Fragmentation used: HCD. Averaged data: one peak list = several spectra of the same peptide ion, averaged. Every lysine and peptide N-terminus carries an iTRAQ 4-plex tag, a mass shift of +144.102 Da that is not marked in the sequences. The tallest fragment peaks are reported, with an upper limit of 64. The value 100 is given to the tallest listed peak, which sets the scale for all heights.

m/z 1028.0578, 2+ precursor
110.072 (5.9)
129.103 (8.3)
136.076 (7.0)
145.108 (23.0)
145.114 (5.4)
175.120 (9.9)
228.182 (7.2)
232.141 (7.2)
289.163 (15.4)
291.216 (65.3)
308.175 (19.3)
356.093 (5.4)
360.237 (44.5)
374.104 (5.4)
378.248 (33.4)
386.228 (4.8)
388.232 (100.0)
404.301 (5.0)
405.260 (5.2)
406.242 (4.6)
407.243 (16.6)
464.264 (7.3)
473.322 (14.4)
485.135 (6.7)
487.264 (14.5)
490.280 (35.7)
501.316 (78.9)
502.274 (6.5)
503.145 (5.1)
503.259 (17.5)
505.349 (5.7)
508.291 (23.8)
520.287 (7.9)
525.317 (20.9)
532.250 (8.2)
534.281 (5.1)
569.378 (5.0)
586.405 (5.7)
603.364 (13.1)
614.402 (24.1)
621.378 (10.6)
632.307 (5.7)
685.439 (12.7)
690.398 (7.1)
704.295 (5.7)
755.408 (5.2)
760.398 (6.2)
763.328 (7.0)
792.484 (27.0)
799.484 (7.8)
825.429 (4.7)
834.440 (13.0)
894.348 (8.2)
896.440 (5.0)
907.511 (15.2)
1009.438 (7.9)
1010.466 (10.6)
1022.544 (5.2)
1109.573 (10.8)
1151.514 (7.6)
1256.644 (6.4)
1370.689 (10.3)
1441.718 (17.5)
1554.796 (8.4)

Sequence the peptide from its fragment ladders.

The precursor at m/z 1028.0578 with charge 2+ has a neutral mass of 2054.101 Da.

y-ion ladder, read starting at the C-terminus, from H2O plus a proton (19.018):
y1 291.216: +272.198 = K(+144.10)
y2 406.242: +115.026 = D
y3 520.287: +114.045 = N
y4 792.484: +272.197 = K(+144.10)
y5 907.511: +115.027 = D
y6 1022.544: +115.033 = D
y7 1109.573: +87.029 = S
y8 1256.644: +147.071 = F
y9 1370.689: +114.045 = N
y10 1441.718: +71.029 = A
y11 1554.796: +113.078 = L/I
Subtract the last y ion from the whole peptide (MH+): 500.31 = an unread stretch

b ladder as read from the N-terminus, with a proton (1.007) as the base:
b1 232.141: +231.134 = S with the terminal +144.10
b2 289.163: +57.022 = G
b3 388.232: +99.069 = V
b4 501.316: +113.084 = L/I
b5 614.402: +113.086 = L/I
b6 685.439: +71.037 = A
b7 799.484: +114.045 = N

Answer: the peptide is SGVIIANFSDDKNDK, with calculated mass 2054.101 Da. The masses do not tell L from I, so that choice is not read from the ladders.

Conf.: 99%
Fragment annotation: 388.232 b3; 501.316 b4; 291.216 y1; 360.237 a3; 792.484 y4; 614.402 b5; 145.108 tag ion; 503.259 y3-NH3; 1441.718 y10; 289.163 b2; 907.511 y5; 473.322 a4; 834.440 y12++; 685.439 b6; 1109.573 y7; 1370.689 y9; 1554.796 y11; 520.287 y3; 799.484 b7; 232.141 b1; 502.274 y3-H2O; 1256.644 y8; 586.405 a5; 1022.544 y6; 406.242 y2